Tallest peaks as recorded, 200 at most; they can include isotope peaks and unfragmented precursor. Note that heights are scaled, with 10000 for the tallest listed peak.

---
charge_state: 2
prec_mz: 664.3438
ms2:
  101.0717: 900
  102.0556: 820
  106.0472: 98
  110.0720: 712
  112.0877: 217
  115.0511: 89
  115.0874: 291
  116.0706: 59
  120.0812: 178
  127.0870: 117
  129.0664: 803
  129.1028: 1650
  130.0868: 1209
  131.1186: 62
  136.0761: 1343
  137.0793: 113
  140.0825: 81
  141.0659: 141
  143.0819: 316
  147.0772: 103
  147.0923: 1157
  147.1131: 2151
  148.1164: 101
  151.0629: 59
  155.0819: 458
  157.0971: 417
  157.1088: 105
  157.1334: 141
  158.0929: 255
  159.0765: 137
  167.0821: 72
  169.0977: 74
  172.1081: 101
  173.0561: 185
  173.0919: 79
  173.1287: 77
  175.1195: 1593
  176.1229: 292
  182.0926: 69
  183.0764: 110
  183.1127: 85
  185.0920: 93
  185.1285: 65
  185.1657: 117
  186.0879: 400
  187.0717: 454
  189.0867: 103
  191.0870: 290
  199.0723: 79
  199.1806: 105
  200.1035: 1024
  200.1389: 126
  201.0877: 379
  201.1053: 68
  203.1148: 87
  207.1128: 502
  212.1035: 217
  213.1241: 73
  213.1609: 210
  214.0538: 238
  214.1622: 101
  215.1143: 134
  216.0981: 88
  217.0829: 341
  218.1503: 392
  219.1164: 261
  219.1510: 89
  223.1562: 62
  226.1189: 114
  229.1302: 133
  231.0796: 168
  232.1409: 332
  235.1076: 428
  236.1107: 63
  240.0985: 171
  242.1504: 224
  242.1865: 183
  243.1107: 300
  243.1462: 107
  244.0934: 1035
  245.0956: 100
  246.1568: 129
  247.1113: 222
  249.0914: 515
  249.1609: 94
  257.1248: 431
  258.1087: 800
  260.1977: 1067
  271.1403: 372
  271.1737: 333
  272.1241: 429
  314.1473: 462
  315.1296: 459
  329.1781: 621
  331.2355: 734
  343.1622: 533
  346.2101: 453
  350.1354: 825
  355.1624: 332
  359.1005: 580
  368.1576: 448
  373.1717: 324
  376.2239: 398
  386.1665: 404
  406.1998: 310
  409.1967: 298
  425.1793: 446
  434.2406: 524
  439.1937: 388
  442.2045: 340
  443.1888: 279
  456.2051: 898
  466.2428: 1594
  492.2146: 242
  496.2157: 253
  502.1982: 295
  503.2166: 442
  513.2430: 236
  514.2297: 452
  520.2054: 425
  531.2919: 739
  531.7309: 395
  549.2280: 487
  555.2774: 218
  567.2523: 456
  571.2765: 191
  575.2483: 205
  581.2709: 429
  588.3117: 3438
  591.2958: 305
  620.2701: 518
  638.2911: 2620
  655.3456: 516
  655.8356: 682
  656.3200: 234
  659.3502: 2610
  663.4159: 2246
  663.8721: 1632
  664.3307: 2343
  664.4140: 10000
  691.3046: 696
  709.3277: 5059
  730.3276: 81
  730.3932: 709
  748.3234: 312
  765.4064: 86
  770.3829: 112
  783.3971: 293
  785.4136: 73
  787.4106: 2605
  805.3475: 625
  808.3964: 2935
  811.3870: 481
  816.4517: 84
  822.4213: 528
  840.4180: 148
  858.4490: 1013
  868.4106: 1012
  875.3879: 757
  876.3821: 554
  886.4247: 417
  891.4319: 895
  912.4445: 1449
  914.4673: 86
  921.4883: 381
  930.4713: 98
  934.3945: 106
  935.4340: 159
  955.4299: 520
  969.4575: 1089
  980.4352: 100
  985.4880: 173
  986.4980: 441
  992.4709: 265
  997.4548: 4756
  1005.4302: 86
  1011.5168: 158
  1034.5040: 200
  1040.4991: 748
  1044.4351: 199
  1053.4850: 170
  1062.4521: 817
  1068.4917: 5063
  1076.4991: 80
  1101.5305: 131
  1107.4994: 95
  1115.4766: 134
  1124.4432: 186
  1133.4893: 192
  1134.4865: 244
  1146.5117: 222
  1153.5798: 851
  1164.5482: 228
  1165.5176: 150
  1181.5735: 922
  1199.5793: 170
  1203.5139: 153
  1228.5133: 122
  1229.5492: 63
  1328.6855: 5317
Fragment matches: 147.1131 y1, 260.1977 y2, 331.2355 y3, 409.1967 b3, 811.3870 b7, 406.1998 b7 2+, 868.4106 b8, 997.4548 b9, 1068.4917 b10, 1181.5735 b11, 591.2958 b11 2+, 129.1028 y1-H2O, 130.0868 y1-NH3, 242.1865 y2-H2O, 980.4352 b9-NH3, 1164.5482 b11-NH3, 783.3971 a7, 840.4180 a8, 969.4575 a9, 1040.4991 a10, 1153.5798 a11, 655.3456 precursor-H2O 2+, 655.8356 precursor-NH3 2+, 240.0985 int GEA-H2O, 258.1087 int GEA, 102.0556 immonium E, 110.0720 immonium H, 112.0877 immonium R-NH3, 148.1164 y1 M+1
Rank 1: HRDGMTLGEALK, 99%
Chemical formula: C55H94N18O18S | Mass error: +1.2 ppm | Source protein: Proteasome subunit alpha (prcA, A0ABY3ZA89) | Protein positions: 170-181 | Species: Streptomyces rimosus | Neutral mass: 1326.673 Da

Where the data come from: Sample from Streptomyces rimosus subsp. rimosus. Multi-omics comparison of wild-type Streptomyces rimosus with a classical-mutagenesis oxytetracycline hyperproducer, and a derivative in which the oxytetracycline cluster was deleted, grown in mannitol minimal medium. Label-free proteomes were taken during the oxytetracycline production phase (24 h) in biological triplicates. The runs here are MaxQuant peak-list partitions that each contain spectra from all samples. For digestion, trypsin was used. Run on Q Exactive HF. Where isotope peaks gave a fragment's charge, it was converted to its singly charged m/z.